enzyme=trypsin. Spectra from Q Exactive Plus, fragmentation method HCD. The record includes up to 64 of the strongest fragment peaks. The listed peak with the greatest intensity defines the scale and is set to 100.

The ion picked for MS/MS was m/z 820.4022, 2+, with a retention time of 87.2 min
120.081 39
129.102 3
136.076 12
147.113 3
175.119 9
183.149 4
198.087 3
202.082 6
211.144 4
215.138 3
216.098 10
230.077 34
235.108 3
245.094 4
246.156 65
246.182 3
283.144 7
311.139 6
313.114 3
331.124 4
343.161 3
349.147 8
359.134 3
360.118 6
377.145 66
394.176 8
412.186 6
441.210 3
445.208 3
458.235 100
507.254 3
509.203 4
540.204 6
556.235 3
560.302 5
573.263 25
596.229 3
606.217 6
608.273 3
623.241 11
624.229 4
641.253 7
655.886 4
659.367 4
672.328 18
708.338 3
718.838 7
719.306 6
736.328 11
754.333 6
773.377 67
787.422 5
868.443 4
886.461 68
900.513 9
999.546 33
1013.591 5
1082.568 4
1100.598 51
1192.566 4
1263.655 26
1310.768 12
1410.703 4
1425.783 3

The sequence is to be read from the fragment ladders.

A neutral mass of 1638.790 Da follows from the precursor at m/z 820.4022 with charge 2+.

y-ion series, C-terminus onward, starting at 19.018 (water plus a proton):
y1 175.119: +156.101 = R
y2 246.156: +71.037 = A
y4 458.235: +212.079 = maybe D + P; order not shown
y5 573.263: +115.028 = D
y6 672.328: +99.065 = V
y7 773.377: +101.049 = T
y8 886.461: +113.084 = L/I
y9 999.546: +113.085 = L/I
y10 1100.598: +101.052 = T
y11 1263.655: +163.057 = Y
Between the last y ion and the whole peptide (MH+): 376.14 = an unresolved gap

For the b series, read from the N-terminus and start from a proton (1.007):
b2 230.077: +229.070 = maybe D + N; order not shown
b3 377.145: +147.068 = F
b4 540.204: +163.059 = Y
b5 641.253: +101.049 = T
b6 754.333: +113.080 = L/I

Sequence with mass gaps: {229.070}FYTLLTVD{212.079}AR. Leu and Ile weigh the same, so both are written L.

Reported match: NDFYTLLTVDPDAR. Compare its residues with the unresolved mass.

The gap of 229.070 is ND, calculated 229.070.
The gap of 212.079 is PD, calculated 212.080.
Calculated mass 1638.789 Da; observed 1638.790 Da.

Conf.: firm, 99%
Assignments: 175.119 y1, 246.156 y2, 458.235 y4, 573.263 y5, 672.328 y6, 773.377 y7, 886.461 y8, 999.546 y9, 1100.598 y10, 1263.655 y11, 230.077 b2, 377.145 b3, 540.204 b4, 641.253 b5, 754.333 b6, 441.210 y4-NH3, 556.235 y5-NH3, 868.443 y8-H2O, 359.134 b3-H2O, 360.118 b3-NH3, 623.241 b5-H2O, 624.229 b5-NH3, 736.328 b6-H2O, 202.082 a2, 349.147 a3, 215.138 TL internal, 283.144 FY-CO internal, 311.139 FY internal, 394.176 FYT-H2O internal, 412.186 FYT internal, 120.081 imm F, 136.076 imm Y
Another precursor seems to contribute: NTDPLSLLQVGQEVK, 2+, precursor 820.95. Ions: 147.113 y1, 216.098 b2, 246.182 y2, 331.124 b3, 560.302 y5, 659.367 y6, 900.513 y8, 1013.591 y9, 1310.768 y12, 1425.783 y13